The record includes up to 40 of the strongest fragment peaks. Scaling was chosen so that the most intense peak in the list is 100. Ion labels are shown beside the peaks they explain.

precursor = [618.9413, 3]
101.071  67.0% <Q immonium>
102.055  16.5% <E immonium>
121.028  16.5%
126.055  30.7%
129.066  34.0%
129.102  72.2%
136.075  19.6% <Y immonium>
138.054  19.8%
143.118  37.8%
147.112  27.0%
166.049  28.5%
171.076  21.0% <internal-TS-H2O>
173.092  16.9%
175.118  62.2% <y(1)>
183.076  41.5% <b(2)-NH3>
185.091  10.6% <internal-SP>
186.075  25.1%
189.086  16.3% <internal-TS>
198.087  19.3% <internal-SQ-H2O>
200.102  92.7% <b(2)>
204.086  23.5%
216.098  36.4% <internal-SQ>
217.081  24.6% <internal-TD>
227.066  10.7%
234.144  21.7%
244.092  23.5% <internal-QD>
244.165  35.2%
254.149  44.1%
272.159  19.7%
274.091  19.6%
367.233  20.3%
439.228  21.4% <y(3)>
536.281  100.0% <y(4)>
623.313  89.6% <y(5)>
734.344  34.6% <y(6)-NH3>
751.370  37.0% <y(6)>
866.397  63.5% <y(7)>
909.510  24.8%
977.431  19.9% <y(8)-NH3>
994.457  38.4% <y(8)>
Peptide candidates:
* AQETDTSQQDQSPTYR, 0.99
Molecular formula: C74H115N23O33
Calculated mass: 1853.8028 Da
Precursor mass error: -0.4 ppm
Matched intensity: 62%
Peptide ends: one end was not made by the enzyme
Order taken from the database: A1-Q2, E3-Q8, T14-Y15

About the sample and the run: Source organism: Rattus norvegicus. The digest was prepared with trypsin.